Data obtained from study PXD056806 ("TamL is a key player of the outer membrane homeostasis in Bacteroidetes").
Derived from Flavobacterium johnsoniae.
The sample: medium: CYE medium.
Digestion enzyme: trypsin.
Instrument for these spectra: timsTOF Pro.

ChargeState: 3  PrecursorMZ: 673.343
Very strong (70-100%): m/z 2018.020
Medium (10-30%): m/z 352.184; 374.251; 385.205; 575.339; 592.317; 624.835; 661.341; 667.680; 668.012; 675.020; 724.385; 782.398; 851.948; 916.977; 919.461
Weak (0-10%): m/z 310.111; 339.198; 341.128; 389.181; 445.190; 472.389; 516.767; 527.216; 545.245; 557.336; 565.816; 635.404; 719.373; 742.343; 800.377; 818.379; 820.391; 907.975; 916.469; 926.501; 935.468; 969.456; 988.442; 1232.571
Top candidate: WEIDKISNLTDEAEKAR - probable
Mods: none
Chemical formula: C87H140N24O31
Share of listed intensity explained: 38%
Species: Flavobacterium johnsoniae
Neutral mass: 2017.007 Da
Order not shown by the fragments: I3-N8, L9-D11, E12-E14, K15-R17
Identified fragments: 352.184 y6(2+), 374.251 y3, 516.767 y9(2+), 800.377 y7-H2O, 851.948 y15(2+), 916.469 y16(2+), 916.977 y16(2+)+i, 969.456 b8-NH3, 2018.020 precursor